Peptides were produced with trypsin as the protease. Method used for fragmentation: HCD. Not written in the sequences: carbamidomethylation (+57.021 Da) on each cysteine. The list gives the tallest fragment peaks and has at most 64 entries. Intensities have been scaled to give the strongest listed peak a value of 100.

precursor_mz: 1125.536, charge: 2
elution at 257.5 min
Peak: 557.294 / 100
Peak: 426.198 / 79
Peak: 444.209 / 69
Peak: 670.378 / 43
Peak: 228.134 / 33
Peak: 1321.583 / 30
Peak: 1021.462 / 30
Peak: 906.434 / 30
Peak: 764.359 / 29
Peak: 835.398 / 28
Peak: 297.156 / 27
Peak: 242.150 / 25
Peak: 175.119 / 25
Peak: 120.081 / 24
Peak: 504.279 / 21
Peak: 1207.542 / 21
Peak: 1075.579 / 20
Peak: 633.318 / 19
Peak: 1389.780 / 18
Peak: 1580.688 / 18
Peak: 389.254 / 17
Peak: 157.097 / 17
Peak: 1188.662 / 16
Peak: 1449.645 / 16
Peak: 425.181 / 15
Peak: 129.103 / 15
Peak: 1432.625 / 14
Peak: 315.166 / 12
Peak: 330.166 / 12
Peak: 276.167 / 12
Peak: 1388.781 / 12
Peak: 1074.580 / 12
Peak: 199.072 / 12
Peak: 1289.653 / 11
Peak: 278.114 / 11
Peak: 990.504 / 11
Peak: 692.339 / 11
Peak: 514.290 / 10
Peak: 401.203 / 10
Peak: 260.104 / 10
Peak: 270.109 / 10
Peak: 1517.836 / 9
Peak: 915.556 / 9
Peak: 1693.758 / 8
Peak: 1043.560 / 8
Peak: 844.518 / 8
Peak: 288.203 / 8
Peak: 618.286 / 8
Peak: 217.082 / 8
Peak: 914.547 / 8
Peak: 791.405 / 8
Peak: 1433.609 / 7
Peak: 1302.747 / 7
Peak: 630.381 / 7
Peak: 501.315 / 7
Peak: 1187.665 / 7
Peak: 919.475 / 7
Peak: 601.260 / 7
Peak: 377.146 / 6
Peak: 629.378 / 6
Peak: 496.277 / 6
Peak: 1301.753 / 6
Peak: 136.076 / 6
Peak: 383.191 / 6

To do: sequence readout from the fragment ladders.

With m/z 1125.536 and charge 2+, the precursor has a neutral mass of 2249.057 Da.

Starting from water plus a proton (19.018), the y series reads from the C-terminus:
y1 175.119: +156.101 = R
y2 276.167: +101.048 = T
y3 389.254: +113.087 = L/I
y4 504.279: +115.025 = D
y5 633.318: +129.039 = E
y6 764.359: +131.041 = M
y7 835.398: +71.039 = A
y8 906.434: +71.036 = A
y9 1021.462: +115.028 = D
y10 1207.542: +186.080 = W
y11 1321.583: +114.041 = N
y12 1449.645: +128.062 = Q
y13 1580.688: +131.043 = M
y14 1693.758: +113.070 = L/I
The last y ion falls 556.31 short of MH+, which corresponds to a gap that this step does not resolve

The b series goes from the N-terminus, and its starting value is a proton (1.007):
b ion 157.097: +156.090 = maybe R, or G + V; order not shown
b ion 228.134: +71.037 = A
b ion 315.166: +87.032 = S
b ion 444.209: +129.043 = E
b ion 557.294: +113.085 = L/I
b ion 670.378: +113.084 = L/I

Together the steps give [156.090]ASELLMQNWDAAMEDLTR, with each open stretch written as its mass. Each L may be isoleucine.

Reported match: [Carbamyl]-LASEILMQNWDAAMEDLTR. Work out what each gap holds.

156.090 Da is [Carbamyl]-L, whose residues add up to 156.090.
The whole peptide comes to 2249.046 Da, against 2249.057 measured.

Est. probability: 99%
Ion assignments: b5 at 557.294; b4-H2O at 426.198; b4 at 444.209; b6 at 670.378; b2 at 228.134; y11 at 1321.583; y9 at 1021.462; y8 at 906.434; y6 at 764.359; y7 at 835.398; b3-H2O at 297.156; y1 at 175.119; y4 at 504.279; y10 at 1207.542; y5 at 633.318; y13 at 1580.688; y3 at 389.254; b1 at 157.097; y12 at 1449.645; a1 at 129.103; y12-NH3 at 1432.625; b3 at 315.166; SEI internal at 330.166; y2 at 276.167; SE-H2O internal at 199.072; ASEI internal at 401.203; MQ internal at 260.104; y14 at 1693.758; SE internal at 217.082